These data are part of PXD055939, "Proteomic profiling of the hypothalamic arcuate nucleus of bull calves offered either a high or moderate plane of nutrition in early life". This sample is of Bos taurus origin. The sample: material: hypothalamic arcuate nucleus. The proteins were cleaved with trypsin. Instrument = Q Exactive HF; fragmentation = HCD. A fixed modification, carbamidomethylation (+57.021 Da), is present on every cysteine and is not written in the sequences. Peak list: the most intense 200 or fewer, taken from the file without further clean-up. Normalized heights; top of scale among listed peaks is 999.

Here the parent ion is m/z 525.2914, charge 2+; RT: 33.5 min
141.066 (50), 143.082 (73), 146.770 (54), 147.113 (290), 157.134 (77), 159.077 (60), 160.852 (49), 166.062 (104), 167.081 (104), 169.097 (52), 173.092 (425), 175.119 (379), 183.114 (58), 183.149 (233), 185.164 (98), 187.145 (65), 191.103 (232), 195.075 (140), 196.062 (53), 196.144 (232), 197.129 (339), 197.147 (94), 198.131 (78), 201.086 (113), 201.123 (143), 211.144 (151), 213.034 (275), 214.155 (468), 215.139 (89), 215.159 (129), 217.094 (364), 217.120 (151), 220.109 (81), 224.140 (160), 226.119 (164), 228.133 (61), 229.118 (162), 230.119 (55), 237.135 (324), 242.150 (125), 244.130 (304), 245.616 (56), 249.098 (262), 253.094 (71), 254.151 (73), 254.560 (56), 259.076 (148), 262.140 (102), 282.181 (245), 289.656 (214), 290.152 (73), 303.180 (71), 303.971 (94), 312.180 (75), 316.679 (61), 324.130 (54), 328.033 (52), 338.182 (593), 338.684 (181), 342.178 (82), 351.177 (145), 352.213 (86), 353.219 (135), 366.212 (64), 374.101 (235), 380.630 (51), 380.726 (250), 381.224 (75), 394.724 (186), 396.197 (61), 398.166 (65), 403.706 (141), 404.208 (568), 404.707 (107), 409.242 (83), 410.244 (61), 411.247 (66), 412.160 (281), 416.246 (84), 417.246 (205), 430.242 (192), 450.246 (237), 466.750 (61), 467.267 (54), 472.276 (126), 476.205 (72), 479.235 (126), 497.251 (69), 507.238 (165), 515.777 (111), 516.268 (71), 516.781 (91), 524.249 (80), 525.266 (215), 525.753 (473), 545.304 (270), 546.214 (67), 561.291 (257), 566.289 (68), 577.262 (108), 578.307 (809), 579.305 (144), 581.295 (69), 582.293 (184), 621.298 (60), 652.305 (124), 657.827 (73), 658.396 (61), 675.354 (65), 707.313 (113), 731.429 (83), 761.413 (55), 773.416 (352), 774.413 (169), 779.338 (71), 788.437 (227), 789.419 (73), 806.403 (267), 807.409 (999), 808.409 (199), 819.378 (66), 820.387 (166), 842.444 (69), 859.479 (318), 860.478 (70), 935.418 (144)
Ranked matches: {"VHNVQPLAAT": "99%"}
Modifications: none | Calculated monoisotopic mass: 1048.5665 Da | Mass error: +1.6 ppm | Matched intensity: 28% | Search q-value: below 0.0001 | Source protein: Neurensin 1 (NRSN1, Q0VD08) | Protein's organism: Bos taurus | Observed mass: 1048.568 Da | Stretches of unproven order: V1-H2, A9-T10
Peak assignments: [(173.092, "y2-H2O"), (191.103, "y2"), (237.135, "b2"), (244.130, "y3-H2O"), (262.140, "y3"), (282.181, "int. PLA"), (289.656, "b5(2+)"), (338.182, "b6(2+)"), (338.684, "b6(2+) iso1"), (342.178, "int. NVQ"), (351.177, "b3"), (353.219, "int. PLAA"), (394.724, "b7(2+)"), (430.242, "b8(2+)"), (450.246, "b4"), (466.750, "y9-H2O(2+)"), (472.276, "y5"), (479.235, "int. HNVQ"), (578.307, "b5"), (579.305, "b5 iso1"), (675.354, "b6"), (788.437, "b7"), (842.444, "b8-NH3"), (859.479, "b8"), (860.478, "b8 iso1")]